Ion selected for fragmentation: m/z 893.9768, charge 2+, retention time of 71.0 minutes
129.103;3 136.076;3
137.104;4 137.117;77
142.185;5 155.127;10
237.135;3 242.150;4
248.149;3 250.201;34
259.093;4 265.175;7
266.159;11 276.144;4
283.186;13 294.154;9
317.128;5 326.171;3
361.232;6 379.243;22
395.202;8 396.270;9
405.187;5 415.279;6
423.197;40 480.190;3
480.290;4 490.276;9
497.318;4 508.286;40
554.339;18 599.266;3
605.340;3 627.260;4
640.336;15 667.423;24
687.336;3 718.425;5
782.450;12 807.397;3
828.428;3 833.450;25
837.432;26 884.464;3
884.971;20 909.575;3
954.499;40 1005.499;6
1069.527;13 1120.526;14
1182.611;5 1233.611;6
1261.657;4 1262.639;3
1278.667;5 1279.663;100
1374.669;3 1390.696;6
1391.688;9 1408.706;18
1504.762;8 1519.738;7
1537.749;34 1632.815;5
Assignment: IK(+8)EEPLDGDDIGTLQK(+8)
Chance of being right: 99%
Modified residues: a heavy SILAC label on K2 and a heavy SILAC label on K16
Calculated mass: 1785.9331 Da
Precursor error: +3.3 ppm
Share of listed intensity explained: 86%
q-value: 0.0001
Explained peaks:
129.103;3 [?] 136.076;3 [?]
137.104;4 [?] 137.117;77 [y1-18]
142.185;5 [?] 155.127;10 [y1]
237.135;3 [?] 242.150;4 [int(LQ)]
248.149;3 [?] 250.201;34 [b2]
259.093;4 [int(EE)] 265.175;7 [y2-18]
266.159;11 [y2-17] 276.144;4 [?]
283.186;13 [y2] 294.154;9 [?]
317.128;5 [?] 326.171;3 [int(PLD)]
361.232;6 [b3-18] 379.243;22 [b3]
395.202;8 [int(K(+8)EE)] 396.270;9 [y3]
405.187;5 [?] 415.279;6 [?]
423.197;40 [?] 480.190;3 [?]
480.290;4 [y4-17] 490.276;9 [b4-18]
497.318;4 [y4] 508.286;40 [b4]
554.339;18 [y5] 599.266;3 [?]
605.340;3 [b5] 627.260;4 [?]
640.336;15 [y12^2] 667.423;24 [y6]
687.336;3 [b13-18^2] 718.425;5 [b6]
782.450;12 [y7] 807.397;3 [?]
828.428;3 [y15-18^2] 833.450;25 [b7]
837.432;26 [y15^2] 884.464;3 [?]
884.971;20 [precursor-18^2] 909.575;3 [?]
954.499;40 [y9] 1005.499;6 [b9]
1069.527;13 [y10] 1120.526;14 [b10]
1182.611;5 [y11] 1233.611;6 [b11]
1261.657;4 [y12-18] 1262.639;3 [y12-17]
1278.667;5 [?] 1279.663;100 [y12]
1374.669;3 [?] 1390.696;6 [y13-18]
1391.688;9 [b13] 1408.706;18 [y13]
1504.762;8 [b14] 1519.738;7 [y14-18]
1537.749;34 [y14] 1632.815;5 [b15]

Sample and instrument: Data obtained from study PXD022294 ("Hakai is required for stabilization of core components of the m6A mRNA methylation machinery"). This sample is of Drosophila melanogaster origin. Recorded for this sample: strain: S2R+; material: cells; silac mix: Hakai knockdown (heavy) vs lacZ control knockdown (light), forward. Digestion protease: trypsin. Mass spectrometer: Q Exactive Plus. Fragmentation method: HCD.